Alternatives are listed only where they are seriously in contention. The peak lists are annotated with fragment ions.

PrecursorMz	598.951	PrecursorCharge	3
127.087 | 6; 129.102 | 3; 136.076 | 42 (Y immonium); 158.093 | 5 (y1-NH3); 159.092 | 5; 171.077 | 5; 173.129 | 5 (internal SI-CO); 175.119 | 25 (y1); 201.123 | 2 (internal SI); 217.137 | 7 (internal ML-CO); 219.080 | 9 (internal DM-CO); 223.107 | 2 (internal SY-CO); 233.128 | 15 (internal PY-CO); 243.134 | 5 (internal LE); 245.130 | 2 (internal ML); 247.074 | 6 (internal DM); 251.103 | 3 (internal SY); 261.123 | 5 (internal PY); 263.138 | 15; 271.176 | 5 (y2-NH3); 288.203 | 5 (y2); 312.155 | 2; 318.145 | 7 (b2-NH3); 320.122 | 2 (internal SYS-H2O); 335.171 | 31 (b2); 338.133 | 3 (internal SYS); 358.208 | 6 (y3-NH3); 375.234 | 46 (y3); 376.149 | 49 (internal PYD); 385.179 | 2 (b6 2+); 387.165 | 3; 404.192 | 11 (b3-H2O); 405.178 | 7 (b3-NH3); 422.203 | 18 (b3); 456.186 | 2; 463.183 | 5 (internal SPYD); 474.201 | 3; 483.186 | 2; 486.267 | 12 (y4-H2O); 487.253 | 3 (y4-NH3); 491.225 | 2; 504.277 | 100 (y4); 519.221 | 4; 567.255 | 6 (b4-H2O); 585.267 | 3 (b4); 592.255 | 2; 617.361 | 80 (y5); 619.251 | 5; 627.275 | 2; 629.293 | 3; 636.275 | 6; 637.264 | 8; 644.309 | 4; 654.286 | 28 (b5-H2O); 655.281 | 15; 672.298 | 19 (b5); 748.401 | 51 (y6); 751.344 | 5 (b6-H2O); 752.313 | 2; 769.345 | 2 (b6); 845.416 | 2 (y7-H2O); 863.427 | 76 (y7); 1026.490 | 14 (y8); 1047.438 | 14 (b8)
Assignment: [Carbamyl]-YKSYSPYDMLESIR [0.99]
Formula: C80H119N19O26S; Share of listed intensity explained: 88%; Bonds covered: 12 of 13; Order not fixed by the main ion series: Y1-K2

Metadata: In terms of species, the sample is from Homo sapiens. Experimental condition: strain: LoVo. Digest: trypsin. The fragments were produced by HCD.